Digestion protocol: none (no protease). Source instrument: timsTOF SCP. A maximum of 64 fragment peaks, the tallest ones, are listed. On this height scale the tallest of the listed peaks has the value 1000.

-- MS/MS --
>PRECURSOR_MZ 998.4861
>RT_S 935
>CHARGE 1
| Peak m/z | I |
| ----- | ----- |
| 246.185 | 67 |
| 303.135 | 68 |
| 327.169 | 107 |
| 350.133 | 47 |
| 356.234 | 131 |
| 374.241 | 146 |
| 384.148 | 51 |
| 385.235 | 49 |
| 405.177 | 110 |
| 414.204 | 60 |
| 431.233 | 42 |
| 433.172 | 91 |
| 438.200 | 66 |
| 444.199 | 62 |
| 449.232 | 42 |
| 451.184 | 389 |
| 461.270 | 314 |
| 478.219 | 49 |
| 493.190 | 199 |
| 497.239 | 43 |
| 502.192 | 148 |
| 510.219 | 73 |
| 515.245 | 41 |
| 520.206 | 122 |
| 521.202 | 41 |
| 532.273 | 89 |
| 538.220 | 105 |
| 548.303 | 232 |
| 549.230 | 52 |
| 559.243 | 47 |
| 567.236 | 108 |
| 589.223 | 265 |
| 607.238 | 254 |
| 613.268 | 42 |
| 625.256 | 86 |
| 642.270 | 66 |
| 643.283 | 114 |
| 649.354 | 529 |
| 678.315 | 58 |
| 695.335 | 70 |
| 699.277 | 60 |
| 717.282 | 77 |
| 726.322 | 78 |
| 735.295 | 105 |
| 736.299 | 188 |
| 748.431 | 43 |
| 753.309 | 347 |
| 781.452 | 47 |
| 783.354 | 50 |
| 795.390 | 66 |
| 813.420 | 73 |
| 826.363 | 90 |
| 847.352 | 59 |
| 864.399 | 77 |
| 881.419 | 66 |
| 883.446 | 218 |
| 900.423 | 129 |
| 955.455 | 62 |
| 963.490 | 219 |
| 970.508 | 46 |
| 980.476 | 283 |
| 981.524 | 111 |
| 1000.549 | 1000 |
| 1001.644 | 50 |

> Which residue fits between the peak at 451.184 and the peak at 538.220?
Here the gap is 87.036, a match for serine (S) with its residue mass of 87.032.

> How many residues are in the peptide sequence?
Its length is 9 residues.

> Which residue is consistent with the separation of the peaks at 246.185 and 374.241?
The residue matching the gap of 128.056 is glutamine (Q), residue mass 128.059.

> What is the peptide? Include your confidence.
DAYTSSQKV - high

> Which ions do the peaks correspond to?
- 246.185: y2
- 303.135: internal-SSQ
- 350.133: b3
- 356.234: y3-H2O
- 374.241: y3
- 431.233: internal-SSQK
- 433.172: b4-H2O
- 451.184: b4
- 461.270: y4
- 510.219: a5
- 520.206: b5-H2O
- 521.202: b5-H2O 13C
- 538.220: b5
- 548.303: y5
- 607.238: b6-H2O
- 625.256: b6
- 649.354: y6
- 735.295: b7-H2O
- 736.299: b7-NH3
- 753.309: b7
- 795.390: y7-NH3
- 864.399: b8-NH3
- 881.419: b8
- 883.446: y8
- 980.476: precursor-H2O

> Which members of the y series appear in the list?
y2, y3, y4, y5, y6 and y8.

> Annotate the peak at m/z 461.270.
Ion y4 is the peak at m/z 461.270: the last 4 residues (SQKV), charge 1+.